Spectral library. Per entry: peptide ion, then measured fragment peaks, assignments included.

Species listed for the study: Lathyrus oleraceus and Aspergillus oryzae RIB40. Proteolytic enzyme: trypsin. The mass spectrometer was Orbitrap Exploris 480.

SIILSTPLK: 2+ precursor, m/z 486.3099
(173.1287, 100) "a2"
(771.4993, 66) "y7"
(136.0758, 41)
(658.4151, 36) "y6"
(201.1233, 34) "b2"
(545.3300, 33) "y5"
(357.2498, 31) "y3"
(325.1393, 25)
(120.0808, 22)
(451.1709, 22)
(143.1181, 22)
(433.1599, 19)
(185.1649, 19)
(159.0918, 17)
(147.1129, 17) "y1"
(130.0653, 15)
(129.1023, 14) "y1-H2O"
(758.3584, 13)
(199.1803, 12) "internal-II-CO"
(349.1401, 11)
(130.0862, 11) "y1-NH3"
(262.1393, 11)
(307.1294, 11)
(415.1509, 10)
(800.3814, 8)
(314.2070, 7) "b3"
(227.1752, 7) "internal-II"
(375.2243, 7)
(181.0968, 6)
(458.2982, 5) "y4"
(656.3677, 5)
(263.1393, 5)
(323.1726, 5)
(261.1559, 5)
(637.3216, 4)
(211.1441, 4) "internal-PL"
(440.1497, 4)
(397.1396, 4)
(170.0604, 4)
(331.1297, 4)
(492.2826, 4)
(226.1192, 4)
(191.0829, 4)
(350.1374, 4)
(171.1138, 4)
(389.1707, 3)
(470.2392, 3)
(213.1605, 3)
(244.1300, 3)
(468.2819, 3)
(857.4282, 3)
(410.1824, 3)
(708.3478, 3)
(553.0859, 3)
(183.1493, 3) "internal-PL-CO"
(128.1074, 3)
(408.1423, 3)
(269.1848, 2)
(215.1418, 2)
(757.3508, 2)
(771.3206, 2)
(251.0684, 2)
(496.0619, 2)
(408.2241, 2)
Match probability: 0.99